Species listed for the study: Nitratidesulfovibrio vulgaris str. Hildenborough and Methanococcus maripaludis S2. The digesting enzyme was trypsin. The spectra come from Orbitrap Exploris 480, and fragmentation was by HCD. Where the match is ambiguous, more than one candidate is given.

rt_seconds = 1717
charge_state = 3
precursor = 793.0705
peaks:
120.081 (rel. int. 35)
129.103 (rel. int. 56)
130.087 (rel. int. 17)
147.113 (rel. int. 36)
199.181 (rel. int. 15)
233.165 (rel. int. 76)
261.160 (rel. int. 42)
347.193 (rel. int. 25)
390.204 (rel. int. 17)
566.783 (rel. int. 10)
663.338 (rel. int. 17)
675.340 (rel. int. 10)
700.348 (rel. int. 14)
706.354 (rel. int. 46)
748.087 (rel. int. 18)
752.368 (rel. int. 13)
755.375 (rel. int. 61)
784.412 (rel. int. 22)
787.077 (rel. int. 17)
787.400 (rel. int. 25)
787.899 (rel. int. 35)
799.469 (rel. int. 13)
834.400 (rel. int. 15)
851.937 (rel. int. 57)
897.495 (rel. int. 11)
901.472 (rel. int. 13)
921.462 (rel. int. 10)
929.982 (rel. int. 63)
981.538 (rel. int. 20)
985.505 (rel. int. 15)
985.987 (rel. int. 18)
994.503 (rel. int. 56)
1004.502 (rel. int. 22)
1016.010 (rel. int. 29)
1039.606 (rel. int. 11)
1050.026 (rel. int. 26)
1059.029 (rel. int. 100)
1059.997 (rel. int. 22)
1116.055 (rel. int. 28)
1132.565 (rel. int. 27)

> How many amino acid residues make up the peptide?
A total of 21 residues.

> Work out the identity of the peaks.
[(120.081, "immonium F"), (129.103, "y1-H2O"), (130.087, "y1-NH3"), (147.113, "y1"), (233.165, "a2"), (261.160, "b2"), (347.193, "y3"), (390.204, "b3"), (566.783, "y10^2"), (663.338, "y18^3"), (675.340, "b6"), (706.354, "y19^3"), (752.368, "y13^2"), (755.375, "y20^3"), (787.400, "precursor-NH3^3"), (834.400, "y7"), (851.937, "y15^2"), (901.472, "y16^2"), (921.462, "y17-NH3^2"), (929.982, "y17^2"), (985.505, "y18-H2O^2"), (985.987, "y18-NH3^2"), (994.503, "y18^2"), (1004.502, "y9"), (1016.010, "b18^2"), (1050.026, "y19-H2O^2"), (1059.029, "y19^2"), (1116.055, "b20^2"), (1132.565, "y10")]

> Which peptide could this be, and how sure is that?
LFEEGVKALEEQGISREDAEK (confidence 99%)